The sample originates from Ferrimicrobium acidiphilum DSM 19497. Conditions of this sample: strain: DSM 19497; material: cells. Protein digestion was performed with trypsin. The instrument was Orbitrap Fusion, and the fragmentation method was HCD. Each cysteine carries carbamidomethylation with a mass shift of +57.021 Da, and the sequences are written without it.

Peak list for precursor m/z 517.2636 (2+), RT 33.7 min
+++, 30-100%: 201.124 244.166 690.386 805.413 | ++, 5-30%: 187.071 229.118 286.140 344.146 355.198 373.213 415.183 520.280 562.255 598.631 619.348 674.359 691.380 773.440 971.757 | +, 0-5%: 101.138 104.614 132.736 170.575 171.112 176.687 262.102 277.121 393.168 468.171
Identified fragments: y2 +PK 244.17; y3 +E 373.21; y4 +F 520.28; y5 +V 619.35; y6 +A 690.39; y7 +D 805.41; b2 +DL 229.12; b3 +D 344.15; b4 +A 415.18; y3-18 355.20; a2 201.12; int. DA 187.07; int. FE 277.12; int. DAV 286.14
Likeliest peptide: DLDAVFEPK (99%)
PTMs: none
Molecular formula: C47H72N10O16
Calculated monoisotopic mass: 1032.5128 Da
Source protein: Nucleotidyl transferase AbiEii toxin, Type IV TA system (FEAC_07680, A0A0D8FWN1)
Residues: 52-60
Neutral mass: 1032.513 Da